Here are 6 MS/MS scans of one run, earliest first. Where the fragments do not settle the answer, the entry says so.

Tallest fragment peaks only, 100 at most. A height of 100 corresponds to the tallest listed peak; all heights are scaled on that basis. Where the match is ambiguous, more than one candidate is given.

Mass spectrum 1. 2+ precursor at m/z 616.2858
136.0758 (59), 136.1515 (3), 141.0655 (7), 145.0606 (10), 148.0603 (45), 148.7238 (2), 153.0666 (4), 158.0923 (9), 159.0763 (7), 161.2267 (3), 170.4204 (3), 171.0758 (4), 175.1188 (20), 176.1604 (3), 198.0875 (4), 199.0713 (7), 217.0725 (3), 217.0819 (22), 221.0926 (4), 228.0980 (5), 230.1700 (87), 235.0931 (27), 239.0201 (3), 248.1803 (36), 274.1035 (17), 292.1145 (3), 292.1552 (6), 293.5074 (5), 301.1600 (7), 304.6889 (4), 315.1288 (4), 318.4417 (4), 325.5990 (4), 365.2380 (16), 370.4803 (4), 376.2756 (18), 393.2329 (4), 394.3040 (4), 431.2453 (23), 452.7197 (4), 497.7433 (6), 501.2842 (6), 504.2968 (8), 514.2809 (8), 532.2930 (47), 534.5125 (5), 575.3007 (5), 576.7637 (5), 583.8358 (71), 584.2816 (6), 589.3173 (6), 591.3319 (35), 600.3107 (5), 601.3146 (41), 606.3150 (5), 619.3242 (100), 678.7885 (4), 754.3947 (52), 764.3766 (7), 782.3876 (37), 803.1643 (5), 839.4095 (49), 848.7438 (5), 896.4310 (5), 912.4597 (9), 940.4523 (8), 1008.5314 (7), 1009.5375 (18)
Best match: [TMT6plex]-GGSTSYGTGSE
Assignment confidence: near certain
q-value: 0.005
Observed mass: 1230.557 Da
Peptide ends: one end was not made by the enzyme
Peak assignments:
mz,ion
619.3242,b5
230.1700,cleaved tag
136.0758,imm Y
754.3947,a6
839.4095,b7
532.2930,b4
148.0603,y1
601.3146,b5-18
782.3876,b6
591.3319,a5
235.0931,y2
431.2453,b3
217.0819,y2-18
274.1035,y3-18
145.0606,int(GS)
912.4597,a8
940.4523,b8
504.2968,a4
514.2809,b4-18
159.0763,int(GT)
764.3766,b6-18
141.0655,int(GT-18)
221.0926,int(YG)
292.1145,y3

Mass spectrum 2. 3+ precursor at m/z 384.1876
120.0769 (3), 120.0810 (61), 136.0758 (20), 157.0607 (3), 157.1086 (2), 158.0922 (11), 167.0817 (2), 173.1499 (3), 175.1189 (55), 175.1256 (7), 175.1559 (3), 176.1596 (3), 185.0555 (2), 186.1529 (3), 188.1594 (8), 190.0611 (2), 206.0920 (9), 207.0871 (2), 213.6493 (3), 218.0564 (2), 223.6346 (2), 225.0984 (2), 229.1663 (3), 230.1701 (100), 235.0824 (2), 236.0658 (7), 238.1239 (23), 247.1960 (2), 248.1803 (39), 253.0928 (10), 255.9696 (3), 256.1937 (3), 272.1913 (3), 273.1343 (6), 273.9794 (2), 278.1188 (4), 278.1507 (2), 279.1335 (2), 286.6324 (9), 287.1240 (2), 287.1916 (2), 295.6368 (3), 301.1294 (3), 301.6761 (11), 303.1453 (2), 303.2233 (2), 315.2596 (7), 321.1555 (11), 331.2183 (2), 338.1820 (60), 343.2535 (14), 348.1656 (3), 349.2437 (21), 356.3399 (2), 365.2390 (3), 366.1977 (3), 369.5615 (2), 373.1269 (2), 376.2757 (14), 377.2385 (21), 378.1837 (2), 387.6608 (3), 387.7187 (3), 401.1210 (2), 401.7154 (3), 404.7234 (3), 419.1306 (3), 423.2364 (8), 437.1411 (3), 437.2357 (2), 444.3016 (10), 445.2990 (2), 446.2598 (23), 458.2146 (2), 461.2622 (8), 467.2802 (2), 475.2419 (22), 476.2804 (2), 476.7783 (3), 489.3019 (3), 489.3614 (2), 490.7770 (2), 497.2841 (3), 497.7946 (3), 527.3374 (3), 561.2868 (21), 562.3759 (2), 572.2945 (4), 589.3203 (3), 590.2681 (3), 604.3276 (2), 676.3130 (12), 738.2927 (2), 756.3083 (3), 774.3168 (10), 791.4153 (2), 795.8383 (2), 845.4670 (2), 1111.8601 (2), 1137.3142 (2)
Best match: [TMT6plex]-FS[Dehydrated]DDHYR
Assignment confidence: likely
Alternative assignments: [TMT6plex]-FSD[Dehydrated]DHYR (long shot)
Observed mass: 1149.541 Da
Peak assignments for the first candidate:
mz,ion
230.1701,cleaved tag
120.0810,imm F
338.1820,y2
175.1189,y1
238.1239,y3(2+)
446.2598,b2
475.2419,y3
349.2437,a1
561.2868,b3
377.2385,b1
136.0758,imm Y
676.3130,b4
158.0922,y1-17
321.1555,y2-17
253.0928,int(DH)
774.3168,y6
286.6324,y4-18(2+)
273.1343,int(HY-28)
301.1294,int(HY)
590.2681,y4
756.3083,y6-18
387.6608,y6(2+)
295.6368,y4(2+)
157.0607,int(S[Dehydrated]D-28)
437.1411,int(S[Dehydrated]DDH)
378.1837,parent-18(3+)
287.1240,y4-17(2+)
157.1086,y1-18
458.2146,y3-17
225.0984,int(DH-28)
185.0555,int(S[Dehydrated]D)

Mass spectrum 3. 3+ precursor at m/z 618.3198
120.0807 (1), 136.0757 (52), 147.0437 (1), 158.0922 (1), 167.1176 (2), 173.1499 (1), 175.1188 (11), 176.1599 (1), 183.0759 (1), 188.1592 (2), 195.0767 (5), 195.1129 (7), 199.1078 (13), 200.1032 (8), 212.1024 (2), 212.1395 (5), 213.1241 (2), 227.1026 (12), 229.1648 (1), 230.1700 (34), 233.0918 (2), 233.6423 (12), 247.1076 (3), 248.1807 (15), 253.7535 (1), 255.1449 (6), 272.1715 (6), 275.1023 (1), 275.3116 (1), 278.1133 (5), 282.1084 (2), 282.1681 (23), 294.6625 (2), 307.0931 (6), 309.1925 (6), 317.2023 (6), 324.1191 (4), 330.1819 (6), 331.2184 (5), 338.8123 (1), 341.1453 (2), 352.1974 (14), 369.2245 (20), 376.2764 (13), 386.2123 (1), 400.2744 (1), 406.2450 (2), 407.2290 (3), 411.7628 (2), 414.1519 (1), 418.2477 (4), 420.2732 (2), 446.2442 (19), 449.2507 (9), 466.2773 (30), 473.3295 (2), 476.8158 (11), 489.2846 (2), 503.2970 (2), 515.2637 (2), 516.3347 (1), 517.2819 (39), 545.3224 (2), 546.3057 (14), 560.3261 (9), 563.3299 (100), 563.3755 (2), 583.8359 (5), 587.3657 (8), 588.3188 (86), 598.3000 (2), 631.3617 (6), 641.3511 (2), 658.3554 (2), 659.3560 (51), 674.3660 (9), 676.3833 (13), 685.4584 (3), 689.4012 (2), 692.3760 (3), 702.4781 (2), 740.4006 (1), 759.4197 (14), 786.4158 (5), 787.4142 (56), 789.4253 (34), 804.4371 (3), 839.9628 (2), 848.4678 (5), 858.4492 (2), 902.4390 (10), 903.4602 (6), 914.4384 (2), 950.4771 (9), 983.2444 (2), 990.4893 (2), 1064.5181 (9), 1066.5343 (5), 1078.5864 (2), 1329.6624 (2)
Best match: [TMT6plex]-SEAAAQYNPEPPPPR
Assignment confidence: near certain
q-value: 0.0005
Observed mass: 1851.938 Da
Peptide ends: one end was not made by the enzyme
Peak assignments:
mz,ion
563.3299,y5
588.3188,b4
787.4142,b6
136.0757,imm Y
659.3560,b5
517.2819,b3
230.1700,cleaved tag
789.4253,y7
466.2773,y4
282.1681,y5(2+)
369.2245,y3
446.2442,b2
352.1974,y3-17
546.3057,y5-17
759.4197,a6
199.1078,int(PE-28)
227.1026,int(PE)
233.6423,y4(2+)
175.1188,y1
1064.5181,b8
449.2507,y4-17
674.3660,y6-18
560.3261,a4
950.4771,b7
200.1032,int(AQ)
195.1129,int(PP)
903.4602,y8
272.1715,y2
255.1449,y2-17
631.3617,a5
317.2023,b1
278.1133,int(YN)
1066.5343,y9
418.2477,a2
692.3760,y6
212.1024,int(NP)
341.1453,int(NPE)
489.2846,a3
167.1176,int(PP-28)
641.3511,b5-18
386.2123,y7-18(2+)
158.0922,y1-17

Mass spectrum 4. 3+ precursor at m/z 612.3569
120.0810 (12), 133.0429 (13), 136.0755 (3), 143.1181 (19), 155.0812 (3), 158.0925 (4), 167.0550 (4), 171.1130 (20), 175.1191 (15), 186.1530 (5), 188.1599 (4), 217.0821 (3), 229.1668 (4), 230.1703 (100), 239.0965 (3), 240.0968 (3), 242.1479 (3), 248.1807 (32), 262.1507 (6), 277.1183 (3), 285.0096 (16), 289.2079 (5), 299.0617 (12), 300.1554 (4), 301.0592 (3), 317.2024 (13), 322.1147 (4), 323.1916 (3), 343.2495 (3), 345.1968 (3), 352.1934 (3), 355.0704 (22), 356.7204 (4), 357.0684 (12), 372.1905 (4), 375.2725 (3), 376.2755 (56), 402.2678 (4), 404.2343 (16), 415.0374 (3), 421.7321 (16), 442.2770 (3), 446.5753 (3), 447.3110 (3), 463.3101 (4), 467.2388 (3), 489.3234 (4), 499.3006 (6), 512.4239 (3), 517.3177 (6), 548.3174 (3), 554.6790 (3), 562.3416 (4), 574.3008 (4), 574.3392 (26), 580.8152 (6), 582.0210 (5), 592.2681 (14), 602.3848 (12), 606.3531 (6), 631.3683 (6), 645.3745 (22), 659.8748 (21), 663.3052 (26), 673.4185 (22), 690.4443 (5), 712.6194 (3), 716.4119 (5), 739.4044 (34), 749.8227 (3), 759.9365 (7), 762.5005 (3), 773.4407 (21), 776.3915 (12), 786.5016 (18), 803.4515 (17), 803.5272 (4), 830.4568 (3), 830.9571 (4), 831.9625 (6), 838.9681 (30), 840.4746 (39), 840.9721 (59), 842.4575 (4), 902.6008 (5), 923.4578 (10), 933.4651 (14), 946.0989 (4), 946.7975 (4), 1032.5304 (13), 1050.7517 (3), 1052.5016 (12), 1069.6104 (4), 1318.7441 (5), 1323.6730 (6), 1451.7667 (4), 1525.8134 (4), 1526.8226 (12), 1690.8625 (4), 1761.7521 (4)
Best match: [TMT6plex]-SSLGAQC[Carbamidomethyl]VIASRK[TMT6plex]
Assignment confidence: near certain
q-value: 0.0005
Observed mass: 1834.049 Da
Peptide ends: one end was not made by the enzyme
Peak assignments:
mz,ion
230.1703,cleaved tag
376.2755,y1
574.3392,b4
645.3745,b5
673.4185,y4-17
773.4407,b6
659.8748,y10(2+)
786.5016,y5-17
404.2343,b2
933.4651,b7
133.0429,imm C(cam)
317.2024,b1
1032.5304,b8
602.3848,y3-17
759.9365,y12(2+)
606.3531,parent-18(3+)
631.3683,y9(2+)
517.3177,b3
902.6008,y6
690.4443,y4
1318.7441,y10
716.4119,y11(2+)
289.2079,a1
803.5272,y5
402.2678,y5(2+)
489.3234,a3
242.1479,int(LGA)

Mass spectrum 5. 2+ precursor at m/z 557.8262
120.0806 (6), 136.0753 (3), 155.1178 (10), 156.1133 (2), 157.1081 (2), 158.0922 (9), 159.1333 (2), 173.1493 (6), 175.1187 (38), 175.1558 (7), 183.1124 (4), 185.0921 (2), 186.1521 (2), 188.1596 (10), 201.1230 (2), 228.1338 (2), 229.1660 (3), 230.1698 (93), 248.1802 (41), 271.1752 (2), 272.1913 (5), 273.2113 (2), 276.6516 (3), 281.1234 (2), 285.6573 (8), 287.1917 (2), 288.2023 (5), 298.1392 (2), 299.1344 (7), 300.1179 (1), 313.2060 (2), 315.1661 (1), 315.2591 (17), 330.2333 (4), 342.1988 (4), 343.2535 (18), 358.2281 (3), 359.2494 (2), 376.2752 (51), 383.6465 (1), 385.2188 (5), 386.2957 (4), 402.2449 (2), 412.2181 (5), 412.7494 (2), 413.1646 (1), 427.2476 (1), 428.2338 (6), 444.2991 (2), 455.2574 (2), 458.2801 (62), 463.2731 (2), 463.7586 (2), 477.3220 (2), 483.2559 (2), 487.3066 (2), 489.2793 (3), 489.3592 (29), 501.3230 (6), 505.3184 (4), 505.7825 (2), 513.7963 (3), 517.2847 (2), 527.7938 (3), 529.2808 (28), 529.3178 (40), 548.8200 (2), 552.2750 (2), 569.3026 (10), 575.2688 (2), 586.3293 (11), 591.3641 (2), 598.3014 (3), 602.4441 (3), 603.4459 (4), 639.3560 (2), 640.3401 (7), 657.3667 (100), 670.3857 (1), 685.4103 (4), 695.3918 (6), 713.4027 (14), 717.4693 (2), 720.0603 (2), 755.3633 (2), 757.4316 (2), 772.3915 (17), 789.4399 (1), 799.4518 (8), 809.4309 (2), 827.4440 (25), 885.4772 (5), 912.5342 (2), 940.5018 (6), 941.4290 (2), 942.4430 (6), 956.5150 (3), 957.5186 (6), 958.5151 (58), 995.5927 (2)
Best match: [TMT6plex]-IDAPSNLR
Assignment confidence: near certain
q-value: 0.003
Observed mass: 1113.638 Da
Peptide ends: one end was not made by the enzyme
Peak assignments:
mz,ion
657.3667,y6
230.1698,cleaved tag
458.2801,b2
529.3178,b3
175.1187,y1
827.4440,b6
343.2535,b1
772.3915,y7
315.2591,a1
713.4027,b5
586.3293,y5
569.3026,y5-17
158.0922,y1-17
799.4518,a6
299.1344,int(PSN)
640.3401,y6-17
501.3230,a3
695.3918,b5-18
288.2023,y2
412.2181,int(PSNL)
385.2188,y3-17
685.4103,a5
489.2793,y4
639.3560,y6-18
271.1752,y2-17
809.4309,b6-18
755.3633,y7-17
281.1234,int(PSN-18)
228.1338,int(NL)
548.8200,parent-18(2+)
157.1081,y1-18
402.2449,y3
185.0921,int(PS)
315.1661,int(SNL)

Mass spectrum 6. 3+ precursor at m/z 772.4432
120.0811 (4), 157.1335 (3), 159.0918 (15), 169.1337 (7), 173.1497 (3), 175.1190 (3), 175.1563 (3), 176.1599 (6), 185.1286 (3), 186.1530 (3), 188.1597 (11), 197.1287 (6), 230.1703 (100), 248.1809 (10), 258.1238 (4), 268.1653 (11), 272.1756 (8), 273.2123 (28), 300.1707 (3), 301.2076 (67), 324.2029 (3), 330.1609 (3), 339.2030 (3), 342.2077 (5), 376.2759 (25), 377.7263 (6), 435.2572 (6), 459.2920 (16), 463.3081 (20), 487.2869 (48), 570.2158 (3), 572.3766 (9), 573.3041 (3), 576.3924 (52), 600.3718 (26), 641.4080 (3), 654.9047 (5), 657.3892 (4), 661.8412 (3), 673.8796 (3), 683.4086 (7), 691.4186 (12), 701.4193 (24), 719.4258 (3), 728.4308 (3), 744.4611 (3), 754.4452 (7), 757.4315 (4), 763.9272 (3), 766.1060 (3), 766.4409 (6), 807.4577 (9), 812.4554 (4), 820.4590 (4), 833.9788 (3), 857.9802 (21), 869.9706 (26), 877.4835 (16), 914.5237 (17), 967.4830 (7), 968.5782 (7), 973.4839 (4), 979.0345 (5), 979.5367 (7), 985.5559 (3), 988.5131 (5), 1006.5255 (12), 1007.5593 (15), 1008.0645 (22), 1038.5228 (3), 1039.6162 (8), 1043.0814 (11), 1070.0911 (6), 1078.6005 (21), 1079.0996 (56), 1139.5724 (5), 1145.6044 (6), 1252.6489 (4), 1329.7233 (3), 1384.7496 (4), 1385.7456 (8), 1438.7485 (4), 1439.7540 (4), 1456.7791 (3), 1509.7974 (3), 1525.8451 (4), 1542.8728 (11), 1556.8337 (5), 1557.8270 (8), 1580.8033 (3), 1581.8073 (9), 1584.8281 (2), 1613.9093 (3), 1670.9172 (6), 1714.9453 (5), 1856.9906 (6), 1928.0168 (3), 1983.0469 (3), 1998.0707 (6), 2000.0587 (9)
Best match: [TMT6plex]-AWITAPVALREGEDLSK[TMT6plex] picked at isotope +1
Assignment confidence: near certain
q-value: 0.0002
Observed mass: 2314.308 Da (M+1 peak)
Peak assignments:
mz,ion
230.1703,cleaved tag
301.2076,b1
576.3924,y3
487.2869,b2
273.2123,a1
869.9706,b14(2+)
600.3718,b3
376.2759,y1
701.4193,b4
1008.0645,y16(2+)+i
857.9802,y14(2+)
463.3081,y2
914.5237,y15(2+)
877.4835,y6
459.2920,a2
1007.5593,y16(2+)
159.0918,imm W
691.4186,y4
1006.5255,y7
1542.8728,y12
268.1653,int(APV)
807.4577,y13(2+)
572.3766,a3
1039.6162,b8
272.1756,int(WI-28)
968.5782,b7
683.4086,b4-18
754.4452,b5-18
169.1337,int(PV-28)
197.1287,int(PV)
766.4409,parent-17(3+)
1145.6044,y8-17
1714.9453,y14
988.5131,y7-18
654.9047,b10(2+)
820.4590,y5
812.4554,b13(2+)
1525.8451,y12-17
573.3041,y8-17(2+)
766.1060,parent-18(3+)
185.1286,int(AL)
1613.9093,y13
339.2030,int(APVA)
719.4258,b11(2+)
1329.7233,y10-17
673.8796,y10(2+)
157.1335,int(AL-28)
300.1707,int(WI)

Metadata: The sample material stems from Homo sapiens. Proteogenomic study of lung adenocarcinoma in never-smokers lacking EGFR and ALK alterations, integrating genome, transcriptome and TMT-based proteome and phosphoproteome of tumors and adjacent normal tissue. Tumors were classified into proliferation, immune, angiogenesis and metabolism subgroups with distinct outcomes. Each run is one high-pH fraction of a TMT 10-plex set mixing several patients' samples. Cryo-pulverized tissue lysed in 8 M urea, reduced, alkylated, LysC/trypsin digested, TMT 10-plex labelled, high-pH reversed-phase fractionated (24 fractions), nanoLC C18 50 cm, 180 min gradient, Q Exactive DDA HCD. Sample details: material: lung tissue; clinical group: never-smoker lung adenocarcinoma without EGFR or ALK alteration; extract: tryptic peptides, high-pH reversed-phase fraction, global proteome; fraction: 12. Enzyme: trypsin. Fragment spectra were generated by HCD and measured on Q Exactive.